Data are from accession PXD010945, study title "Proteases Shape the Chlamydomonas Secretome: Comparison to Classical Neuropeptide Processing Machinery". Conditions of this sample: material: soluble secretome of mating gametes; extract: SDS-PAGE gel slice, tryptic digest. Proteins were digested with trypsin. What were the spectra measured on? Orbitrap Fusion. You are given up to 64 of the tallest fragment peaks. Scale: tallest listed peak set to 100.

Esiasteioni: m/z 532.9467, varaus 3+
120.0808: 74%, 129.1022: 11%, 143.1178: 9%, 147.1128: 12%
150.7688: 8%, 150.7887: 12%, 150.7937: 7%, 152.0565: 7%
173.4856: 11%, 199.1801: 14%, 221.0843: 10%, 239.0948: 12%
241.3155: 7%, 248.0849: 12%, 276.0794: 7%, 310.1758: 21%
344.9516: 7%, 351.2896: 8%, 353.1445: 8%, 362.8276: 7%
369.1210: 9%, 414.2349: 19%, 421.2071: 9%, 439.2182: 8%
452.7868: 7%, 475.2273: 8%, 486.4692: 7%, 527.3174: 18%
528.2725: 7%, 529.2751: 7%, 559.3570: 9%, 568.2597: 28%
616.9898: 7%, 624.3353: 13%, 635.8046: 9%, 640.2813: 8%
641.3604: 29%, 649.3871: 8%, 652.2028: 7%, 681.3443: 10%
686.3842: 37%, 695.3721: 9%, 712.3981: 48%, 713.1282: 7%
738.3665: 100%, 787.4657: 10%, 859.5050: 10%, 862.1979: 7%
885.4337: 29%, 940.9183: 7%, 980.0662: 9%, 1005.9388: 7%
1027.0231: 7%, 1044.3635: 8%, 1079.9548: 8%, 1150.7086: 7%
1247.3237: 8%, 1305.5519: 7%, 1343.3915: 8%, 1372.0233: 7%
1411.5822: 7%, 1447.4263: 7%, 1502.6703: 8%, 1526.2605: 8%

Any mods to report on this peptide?
The answer is no.

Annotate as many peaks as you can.
147.1128 y1+ | 310.1758 y2+ | 439.2182 y3+ | 568.2597 y4+ | 681.3443 y5+ | 738.3665 y6+ | 885.4337 y7+ | 414.2349 b4+ | 527.3174 b5+ | 641.3604 b6+ | 712.3981 b7+ | 129.1022 y1-H2O+ | 421.2071 y3-H2O+ | 624.3353 b6-NH3+ | 695.3721 b7-NH3+ | 120.0808 imm F

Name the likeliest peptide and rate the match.
KGVELNAFGLEEYK
Reliability: 99%

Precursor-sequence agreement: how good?
The deviation from the calculated m/z of 532.9471 is -0.8 ppm.

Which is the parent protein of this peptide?
Thiamine pyrimidine synthase (CHLRE_07g332450v5, A8IGU4), residues 181 to 194.